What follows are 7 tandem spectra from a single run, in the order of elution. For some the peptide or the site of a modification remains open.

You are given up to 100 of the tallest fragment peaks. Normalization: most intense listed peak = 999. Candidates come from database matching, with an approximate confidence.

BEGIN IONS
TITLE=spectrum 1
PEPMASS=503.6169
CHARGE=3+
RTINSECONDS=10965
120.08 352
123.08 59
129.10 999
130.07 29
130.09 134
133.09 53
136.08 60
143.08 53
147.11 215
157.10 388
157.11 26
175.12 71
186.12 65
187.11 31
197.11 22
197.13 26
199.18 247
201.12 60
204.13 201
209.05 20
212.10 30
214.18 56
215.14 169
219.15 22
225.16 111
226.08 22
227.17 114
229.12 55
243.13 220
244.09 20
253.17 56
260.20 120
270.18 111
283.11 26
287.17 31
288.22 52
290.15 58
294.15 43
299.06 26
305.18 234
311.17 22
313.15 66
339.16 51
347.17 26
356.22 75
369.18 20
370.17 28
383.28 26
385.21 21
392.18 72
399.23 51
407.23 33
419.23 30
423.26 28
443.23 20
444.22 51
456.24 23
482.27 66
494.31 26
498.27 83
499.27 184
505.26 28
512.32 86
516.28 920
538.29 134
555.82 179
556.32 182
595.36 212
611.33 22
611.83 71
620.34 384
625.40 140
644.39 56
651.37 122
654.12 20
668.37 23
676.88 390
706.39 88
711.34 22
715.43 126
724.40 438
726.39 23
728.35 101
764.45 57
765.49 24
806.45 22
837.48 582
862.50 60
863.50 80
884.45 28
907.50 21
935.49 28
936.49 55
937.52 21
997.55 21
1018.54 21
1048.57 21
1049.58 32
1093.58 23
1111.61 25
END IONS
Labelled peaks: a_1 (129.10), y_5 (516.28), y_12^2+ (676.88), b_1 (157.10), y_11^2+ (620.34), int. LL-CO (199.18), y_3 (305.18), int. LE (243.13), y_1 (147.11), y_2 (204.13), y_9^2+ (499.27), y_10^2+ 13C (556.32), y_10^2+ (555.82), int. LE-CO (215.14), b_5 (625.40), y_1-NH3 (130.09), int. LL (227.17), b_2 (270.18), y_7 (728.35), b_4 (512.32), y_5-H2O (498.27), int. LEL (356.22), y_11-NH3^2+ (611.83), int. LRPD (482.27), int. PNT (313.15), y_2-H2O (186.12), b_6-NH3 (764.45), b_3 (399.23), y_3-H2O (287.17), y_2-NH3 (187.11), int. PN (212.10), y_4 (419.23), y_8 (884.45), int. PNTG (370.17), int. LLR (383.28), b_4-H2O (494.31), y_12-NH3^2+ (668.37), y_10-NH3 (1093.58), y_11-H2O^2+ (611.33), y_7-NH3 (711.34), y_9 (997.55)
Shortlist: {"[Carbamyl]-ILELLRPDPNTGK": "near certain"}
From protein: Splicing factor 3B subunit 3 (SF3B3, Q15393)

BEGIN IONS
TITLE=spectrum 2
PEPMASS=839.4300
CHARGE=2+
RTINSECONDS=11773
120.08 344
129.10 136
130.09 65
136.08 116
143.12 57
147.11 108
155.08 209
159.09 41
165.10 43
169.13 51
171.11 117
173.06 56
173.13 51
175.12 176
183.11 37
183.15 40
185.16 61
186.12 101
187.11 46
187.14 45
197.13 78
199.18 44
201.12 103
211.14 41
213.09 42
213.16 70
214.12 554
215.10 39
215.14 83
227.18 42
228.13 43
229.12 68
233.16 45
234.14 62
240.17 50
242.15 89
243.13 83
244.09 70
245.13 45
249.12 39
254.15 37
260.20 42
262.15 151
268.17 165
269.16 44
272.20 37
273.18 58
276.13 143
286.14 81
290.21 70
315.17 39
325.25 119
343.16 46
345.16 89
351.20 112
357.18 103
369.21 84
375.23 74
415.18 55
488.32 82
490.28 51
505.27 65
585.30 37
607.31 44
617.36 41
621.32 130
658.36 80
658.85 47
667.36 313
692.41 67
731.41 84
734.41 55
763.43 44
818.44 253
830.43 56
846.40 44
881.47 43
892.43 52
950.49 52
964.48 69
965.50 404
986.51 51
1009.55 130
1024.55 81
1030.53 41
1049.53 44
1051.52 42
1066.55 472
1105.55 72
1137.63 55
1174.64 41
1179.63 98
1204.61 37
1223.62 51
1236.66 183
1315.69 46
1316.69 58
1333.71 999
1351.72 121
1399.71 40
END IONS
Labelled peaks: y_12 (1333.71), b_2 (214.12), y_9 (1066.55), y_8 (965.50), Imm-F (120.08), y_12^2+ (667.36), y_7 (818.44), int. PG (155.08), y_11 (1236.66), y_1 (175.12), int. PGL (268.17), y_2 (262.15), int. GL (171.11), int. IS (201.12), int. NEL (357.18), a_2 (186.12), y_10 (1179.63), b_3 (345.16), y_6 (731.41), int. PGLT (369.21), int. EL (243.13), int. LT (215.14), y_4 (488.32), y_12-H2O^2+ (658.36), int. LT-H2O (197.13), y_3 (375.23), int. NE (244.09), y_12-NH3 (1316.69), int. GL-CO (143.12), parent-H2O^2+ (830.43), int. IS-CO (173.13), y_12-NH3^2+ (658.85), y_12-H2O (1315.69), int. LT-CO (187.14), y_9-NH3 (1049.53), int. LI-CO (199.18), int. LI (227.18), y_5 (617.36), int. TF (249.12), int. IS-H2O (183.11)
Shortlist: {"[Carbamyl]-GLMPGLTFSNELISR": "near certain"}

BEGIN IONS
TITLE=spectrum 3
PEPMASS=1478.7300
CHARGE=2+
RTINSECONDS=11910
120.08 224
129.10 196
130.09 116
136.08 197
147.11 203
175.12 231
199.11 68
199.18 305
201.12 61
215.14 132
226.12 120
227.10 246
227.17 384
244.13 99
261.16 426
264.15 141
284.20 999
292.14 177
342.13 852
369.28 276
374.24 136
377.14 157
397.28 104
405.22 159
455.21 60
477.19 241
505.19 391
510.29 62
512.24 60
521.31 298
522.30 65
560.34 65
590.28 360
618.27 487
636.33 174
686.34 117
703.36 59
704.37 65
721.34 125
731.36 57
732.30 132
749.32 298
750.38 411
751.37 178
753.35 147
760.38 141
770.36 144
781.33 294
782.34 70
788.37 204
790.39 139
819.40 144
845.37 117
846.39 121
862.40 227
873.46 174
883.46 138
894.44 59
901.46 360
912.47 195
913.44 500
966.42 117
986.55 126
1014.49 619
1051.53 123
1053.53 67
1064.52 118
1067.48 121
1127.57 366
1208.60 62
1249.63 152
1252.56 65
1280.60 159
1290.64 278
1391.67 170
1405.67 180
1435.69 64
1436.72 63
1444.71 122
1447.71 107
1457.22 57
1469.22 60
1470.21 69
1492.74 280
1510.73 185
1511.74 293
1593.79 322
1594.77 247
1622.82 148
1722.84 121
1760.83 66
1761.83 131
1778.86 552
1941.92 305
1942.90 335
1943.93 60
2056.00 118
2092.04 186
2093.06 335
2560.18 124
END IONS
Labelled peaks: b_3 (284.20), int. PED (342.13), y_8 (1014.49), y_15 (1778.86), y_7 (913.44), int. PEDYL (618.27), y_2 (261.16), y_6 (750.38), int. PEDY (505.19), b_2 (227.17), y_9 (1127.57), b_8 (901.46), y_13 (1593.79), a_2 (199.18), y_16 (1941.92), y_4 (521.31), y_12 (1492.74), y_10 (1290.64), a_4 (369.28), int. PE (227.10), Imm-F (120.08), y_1 (147.11), Imm-Y (136.08), y_1-H2O (129.10), y_5 (636.33), y_11 (1391.67), int. NDF (377.14), b_8-H2O (883.46), y_3 (374.24), int. LT (215.14), y_15-NH3 (1761.83), y_1-NH3 (130.09), b_4 (397.28), y_2-NH3 (244.13), int. PE-CO (199.11), y_15-H2O (1760.83), parent-H2O^2+ (1469.22), int. LPED (455.21)
Shortlist: {"LLGLPEDYLYGQTTTYLTYNDFINK selected as M+1": "very likely"}
From protein: DNA topoisomerase 2-alpha (TOP2A, P11388)

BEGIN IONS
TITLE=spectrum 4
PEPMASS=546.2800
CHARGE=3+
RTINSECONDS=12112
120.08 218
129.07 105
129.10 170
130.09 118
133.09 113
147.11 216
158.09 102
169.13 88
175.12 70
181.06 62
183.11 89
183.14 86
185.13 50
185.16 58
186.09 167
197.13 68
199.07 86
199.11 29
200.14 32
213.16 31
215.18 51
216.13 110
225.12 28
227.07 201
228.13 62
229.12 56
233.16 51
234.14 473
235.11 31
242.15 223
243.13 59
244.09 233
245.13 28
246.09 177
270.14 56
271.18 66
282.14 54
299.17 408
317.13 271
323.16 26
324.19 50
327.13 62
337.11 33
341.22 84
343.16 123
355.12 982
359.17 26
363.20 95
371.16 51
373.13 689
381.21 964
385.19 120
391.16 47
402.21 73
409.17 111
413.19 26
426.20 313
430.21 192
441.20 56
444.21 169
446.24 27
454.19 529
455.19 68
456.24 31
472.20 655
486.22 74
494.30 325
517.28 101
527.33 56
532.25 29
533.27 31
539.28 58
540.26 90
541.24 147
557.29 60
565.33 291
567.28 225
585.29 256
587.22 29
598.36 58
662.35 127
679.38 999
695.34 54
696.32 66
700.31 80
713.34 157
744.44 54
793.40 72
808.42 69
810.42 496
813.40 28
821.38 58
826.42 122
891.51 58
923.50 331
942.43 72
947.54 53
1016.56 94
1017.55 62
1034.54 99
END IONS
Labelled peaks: y_6 (679.38), b_3-H2O (355.12), y_3 (381.21), b_3 (373.13), b_4 (472.20), b_4-H2O (454.19), y_7 (810.42), y_2 (234.14), int. NAI (299.17), y_8 (923.50), y_4 (494.30), y_5 (565.33), int. MNA (317.13), b_5 (585.29), int. DQ (244.09), b_5-H2O (567.28), int. IQ (242.15), Imm-F (120.08), y_1 (147.11), b_2-H2O (227.07), int. LMNA (430.21), int. MN (246.09), y_1-H2O (129.10), a_4 (444.21), int. NA (186.09), b_6 (713.34), y_6-NH3 (662.35), int. DQV (343.16), b_7 (826.42), y_1-NH3 (130.09), y_2-H2O (216.13), int. NA-CO (158.09), y_9-H2O^2+ (517.28), y_3-H2O (363.20), int. QVI (341.22), y_7-NH3 (793.40), b_7-H2O (808.42), b_6-NH3 (696.32), int. QV (228.13), a_5 (557.29), int. VI-CO (185.16), b_6-H2O (695.34), int. AI (185.13), int. QV-CO (200.14), int. DQVI (456.24), int. VI (213.16), int. FS (235.11), int. LM (245.13), int. NAIF (446.24), int. LMN (359.17)
Shortlist: {"EDQVIQLMNAIFSK selected as M+1": "very likely"}
From protein: Dolichyl-diphosphooligosaccharide--protein glycosyltransferase subunit 2 (RPN2, P04844)

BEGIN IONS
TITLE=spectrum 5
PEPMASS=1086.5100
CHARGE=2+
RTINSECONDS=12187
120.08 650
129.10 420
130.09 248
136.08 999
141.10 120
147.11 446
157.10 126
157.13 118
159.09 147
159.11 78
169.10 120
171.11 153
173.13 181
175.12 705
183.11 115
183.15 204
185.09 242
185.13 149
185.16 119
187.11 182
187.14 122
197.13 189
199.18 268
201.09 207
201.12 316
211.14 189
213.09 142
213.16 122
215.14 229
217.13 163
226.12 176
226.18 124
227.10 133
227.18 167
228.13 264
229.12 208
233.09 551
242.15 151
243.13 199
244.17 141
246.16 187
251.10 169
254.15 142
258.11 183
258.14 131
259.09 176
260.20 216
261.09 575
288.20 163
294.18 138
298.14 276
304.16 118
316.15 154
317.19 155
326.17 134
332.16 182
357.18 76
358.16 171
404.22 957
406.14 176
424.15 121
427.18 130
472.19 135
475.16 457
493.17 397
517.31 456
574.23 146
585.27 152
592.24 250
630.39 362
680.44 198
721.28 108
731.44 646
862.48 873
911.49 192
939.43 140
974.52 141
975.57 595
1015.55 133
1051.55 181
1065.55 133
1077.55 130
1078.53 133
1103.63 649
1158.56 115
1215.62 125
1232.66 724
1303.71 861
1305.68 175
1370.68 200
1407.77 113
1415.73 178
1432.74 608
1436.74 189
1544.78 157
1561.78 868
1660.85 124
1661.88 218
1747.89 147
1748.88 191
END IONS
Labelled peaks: Imm-Y (136.08), y_4 (404.22), y_8 (862.48), y_14 (1561.78), y_12 (1303.71), y_11 (1232.66), y_1 (175.12), y_10 (1103.63), y_7 (731.44), y_13 (1432.74), y_9 (975.57), b_2 (261.09), a_2 (233.09), y_5 (517.31), b_4-H2O (493.17), y_6 (630.39), int. IS (201.12), int. SVE-H2O (298.14), int. LI-CO (199.18), b_5-H2O (592.24), int. TL (215.14), int. VE (229.12), int. EA (201.09), y_16 13C (1748.88), int. TL-H2O (197.13), y_2 (246.16), int. EQ (258.11), int. SV (187.11), int. IS-CO (173.13), y_13-NH3 (1415.73), b_3-H2O (406.14), int. EE (259.09), int. VEE (358.16), int. YS (251.10), int. LI (227.18), y_3 (317.19), int. SVE (316.15), int. QL (242.15), y_16 (1747.89), y_11-NH3 (1215.62), y_15 (1660.85), int. TL-CO (187.14), b_3 (424.15), int. SV-H2O (169.10), int. IS-H2O (183.11), b_6-H2O (721.28), int. SV-CO (159.11)
Shortlist: {"EMYSVEEAEQLMTLISAAR selected as M+1": "very likely"}
From protein: Protein O-GlcNAcase (OGA, O60502)

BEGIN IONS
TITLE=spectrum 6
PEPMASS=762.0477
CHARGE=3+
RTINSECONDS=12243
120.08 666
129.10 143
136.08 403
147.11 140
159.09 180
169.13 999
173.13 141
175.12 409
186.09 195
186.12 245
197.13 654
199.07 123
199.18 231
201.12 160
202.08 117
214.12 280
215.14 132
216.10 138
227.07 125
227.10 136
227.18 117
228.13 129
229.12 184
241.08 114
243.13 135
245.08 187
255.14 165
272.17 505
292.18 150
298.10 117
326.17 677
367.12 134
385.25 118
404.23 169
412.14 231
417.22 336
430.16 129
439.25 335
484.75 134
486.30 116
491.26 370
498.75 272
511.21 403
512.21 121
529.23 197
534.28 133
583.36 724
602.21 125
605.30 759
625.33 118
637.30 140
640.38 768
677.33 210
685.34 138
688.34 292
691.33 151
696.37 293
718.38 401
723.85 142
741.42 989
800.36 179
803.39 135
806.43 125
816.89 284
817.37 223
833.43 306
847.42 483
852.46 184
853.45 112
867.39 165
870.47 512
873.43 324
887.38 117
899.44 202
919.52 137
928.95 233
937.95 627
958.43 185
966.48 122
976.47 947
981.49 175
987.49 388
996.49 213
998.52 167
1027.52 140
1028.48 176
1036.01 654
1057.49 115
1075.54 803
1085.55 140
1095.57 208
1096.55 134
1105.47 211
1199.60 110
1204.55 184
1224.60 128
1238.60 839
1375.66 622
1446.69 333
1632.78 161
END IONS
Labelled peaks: y_8 (976.47), y_10 (1238.60), y_9 (1075.54), y_5 (605.30), int. PVE (326.17), y_17^2+ (1036.01), y_15^2+ (937.95), y_11 (1375.66), y_7 (847.42), y_1 (175.12), Imm-Y (136.08), y_6 (718.38), y_16^2+ (987.49), y_4 (491.26), int. IPVE (439.25), y_12 (1446.69), y_14^2+ (873.43), int. PVELWA (696.37), y_11^2+ (688.34), y_13^2+ (816.89), b_2 (214.12), a_2 (186.12), y_15-H2O^2+ (928.95), Imm-W (159.09), y_3 (404.23), y_13 (1632.78), y_12^2+ (723.85), int. PVELW (625.33)
Shortlist: {"[Carbamyl]-GIPVELWAHYVEELNSTQR": "near certain"}
From protein: HEAT repeat-containing protein 1 (HEATR1, Q9H583)

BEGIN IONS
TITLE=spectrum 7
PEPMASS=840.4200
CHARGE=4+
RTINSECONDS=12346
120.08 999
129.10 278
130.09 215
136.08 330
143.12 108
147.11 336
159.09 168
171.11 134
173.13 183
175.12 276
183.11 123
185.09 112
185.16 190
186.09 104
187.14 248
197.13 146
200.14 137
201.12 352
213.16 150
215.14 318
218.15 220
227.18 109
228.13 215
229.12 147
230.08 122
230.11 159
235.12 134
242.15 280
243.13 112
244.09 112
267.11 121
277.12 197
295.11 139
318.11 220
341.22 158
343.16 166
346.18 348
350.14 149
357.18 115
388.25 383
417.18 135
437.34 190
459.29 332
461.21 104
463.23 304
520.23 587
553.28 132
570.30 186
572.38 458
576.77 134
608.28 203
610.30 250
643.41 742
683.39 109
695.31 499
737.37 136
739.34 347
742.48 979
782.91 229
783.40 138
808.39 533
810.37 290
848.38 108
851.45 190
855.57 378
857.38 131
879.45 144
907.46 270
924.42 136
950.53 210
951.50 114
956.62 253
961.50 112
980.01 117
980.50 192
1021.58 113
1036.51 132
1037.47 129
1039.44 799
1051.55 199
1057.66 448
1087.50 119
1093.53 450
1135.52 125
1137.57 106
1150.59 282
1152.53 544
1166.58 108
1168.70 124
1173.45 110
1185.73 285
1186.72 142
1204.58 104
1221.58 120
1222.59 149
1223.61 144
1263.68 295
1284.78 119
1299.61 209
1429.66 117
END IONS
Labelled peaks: Imm-F (120.08), y_8 (742.48), b_9 (1039.44), y_7 (643.41), b_9^2+ (520.23), b_10 (1152.53), y_6 (572.38), y_11 (1057.66), y_4 (388.25), y_9 (855.57), y_2-NH3 (201.12), b_6 (739.34), y_1 (147.11), y_5 (459.29), int. TL (215.14), b_4 (463.23), b_7 (810.37), y_12 (1185.73), int. LAG (242.15), y_1-H2O (129.10), y_10 (956.62), b_5 (610.30), int. TL-CO (187.14), y_2 (218.15), int. QV (228.13), y_1-NH3 (130.09), b_11 (1299.61), int. FE (277.12), int. LV-CO (185.16), int. NDL (343.16), int. TQ (230.11), int. LV (213.16), b_3 (350.14), int. DI (229.12), int. TL-H2O (197.13), y_2-H2O (200.14), b_8 (924.42), b_2 (235.12), int. VA (171.11), b_10^2+ (576.77), b_15^2+ (857.38), b_10-NH3 (1135.52), y_12-NH3 (1168.70), int. ND (230.08), y_13 (1284.78), int. EN (244.09), int. VA-CO (143.12), b_15-H2O^2+ (848.38), int. AN (186.09)
Shortlist: {"PHDIFEANDLFENGNMTQVQTTLVALAGLAK selected as M+1": "likely", "PHDIFEANDLFENGNMTQ[Deamidated]VQTTLVALAGLAK": "long shot", "PHDIFEANDLFEN[Deamidated]GNMTQVQTTLVALAGLAK": "long shot"}
From protein: Calponin-3 (CNN3, Q15417)

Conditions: The biological material was derived from Homo sapiens. Conditions of this sample: run type: fraction series; strain: HEK293; material: cells; dose: 250 µg peptide; fraction: 02. Digestion was done with trypsin. The method of fragmentation was HCD.